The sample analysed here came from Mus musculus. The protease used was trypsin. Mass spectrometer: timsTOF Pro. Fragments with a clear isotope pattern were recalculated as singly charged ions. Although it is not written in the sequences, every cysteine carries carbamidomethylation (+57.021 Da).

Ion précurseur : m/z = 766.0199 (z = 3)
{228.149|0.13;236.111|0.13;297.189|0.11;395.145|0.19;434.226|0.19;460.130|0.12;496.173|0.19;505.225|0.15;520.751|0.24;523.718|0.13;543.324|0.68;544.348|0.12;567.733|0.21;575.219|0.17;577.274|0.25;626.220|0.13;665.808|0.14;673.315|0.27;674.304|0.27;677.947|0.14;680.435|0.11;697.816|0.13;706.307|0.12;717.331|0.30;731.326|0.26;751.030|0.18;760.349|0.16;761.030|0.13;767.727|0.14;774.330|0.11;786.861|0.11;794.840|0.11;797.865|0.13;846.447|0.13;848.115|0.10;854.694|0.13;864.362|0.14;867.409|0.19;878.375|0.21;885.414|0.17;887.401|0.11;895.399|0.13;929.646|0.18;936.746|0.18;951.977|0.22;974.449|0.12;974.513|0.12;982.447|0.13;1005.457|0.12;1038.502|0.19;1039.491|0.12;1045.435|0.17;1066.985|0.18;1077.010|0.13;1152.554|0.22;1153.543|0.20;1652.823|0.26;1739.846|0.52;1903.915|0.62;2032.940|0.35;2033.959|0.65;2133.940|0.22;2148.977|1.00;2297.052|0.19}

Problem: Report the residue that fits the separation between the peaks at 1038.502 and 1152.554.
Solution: Gap: 114.052 | Match: asparagine (N) | Residue mass: 114.043

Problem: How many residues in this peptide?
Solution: It has 19 residues.

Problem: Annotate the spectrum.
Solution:
| m/z | ion |
|---|---|
| 543.324 | y4 |
| 1038.502 | y9 |
| 1152.554 | y10 |
| 1652.823 | y14 |
| 1739.846 | y15 |
| 951.977 | y16^2 |
| 2033.959 | y17 |
| 2148.977 | y18 |
| 885.414 | b7 |
| 1045.435 | b8 |
| 982.447 | b17^2 |
| 697.816 | y12-NH3^2 |
| 626.220 | b5-H2O |
| 867.409 | b7-H2O |
| 1066.985 | b18-NH3^2 |
| 760.349 | precursor-NH3^3 |

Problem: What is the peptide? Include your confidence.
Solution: FDMYSKICVNGDDAHPLWK [99%]

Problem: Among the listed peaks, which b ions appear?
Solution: b7, b8 and b17.

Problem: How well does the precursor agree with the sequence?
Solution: The calculated m/z is 766.0224, so the error is -3.2 ppm.

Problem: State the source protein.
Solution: Phospholipid hydroperoxide glutathione peroxidase GPX4 (Gpx4, O70325), residues 127 to 145; number of other genes with the same peptide: 1.

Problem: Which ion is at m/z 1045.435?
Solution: The peak at m/z 1045.435 comes from b8, that is, the first 8 residues (FDMYSKIC), charge 1+.